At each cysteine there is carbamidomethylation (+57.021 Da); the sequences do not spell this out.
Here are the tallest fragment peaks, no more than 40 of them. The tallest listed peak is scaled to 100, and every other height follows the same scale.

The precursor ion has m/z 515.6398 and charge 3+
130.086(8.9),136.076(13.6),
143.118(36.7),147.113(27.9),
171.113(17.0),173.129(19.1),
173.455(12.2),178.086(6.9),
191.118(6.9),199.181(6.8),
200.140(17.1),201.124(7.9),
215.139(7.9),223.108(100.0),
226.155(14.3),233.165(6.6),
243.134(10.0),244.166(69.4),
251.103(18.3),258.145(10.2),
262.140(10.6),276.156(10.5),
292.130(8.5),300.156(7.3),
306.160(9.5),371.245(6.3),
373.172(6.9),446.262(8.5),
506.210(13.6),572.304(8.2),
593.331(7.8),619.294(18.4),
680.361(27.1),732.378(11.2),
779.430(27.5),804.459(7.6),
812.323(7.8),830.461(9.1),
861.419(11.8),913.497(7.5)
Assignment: KFIIEVTNIKDPK
How sure: 0.60
Peak identities:
- y1-NH3, 130.086
- y1, 147.113
- y2-H2O, 226.155
- y2, 244.166
- b3-H2O, 371.245
Likely co-fragmented peptide: GLEILDEDK (2+), giving b2 171.113, y2 262.140, b3 300.156, y4 506.210, y5 619.294, y6 732.378, y7 861.419

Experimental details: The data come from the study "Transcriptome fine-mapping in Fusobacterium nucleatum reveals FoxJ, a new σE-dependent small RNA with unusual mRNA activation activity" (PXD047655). Species sampled: Fusobacterium nucleatum subsp. nucleatum ATCC 23726. Sample details: strain: ATCC 23726; material: cells; genome: NZ_CP028109.1. Enzyme used for proteolysis: trypsin. Tandem mass spectra were obtained on Orbitrap Fusion by means of HCD fragmentation.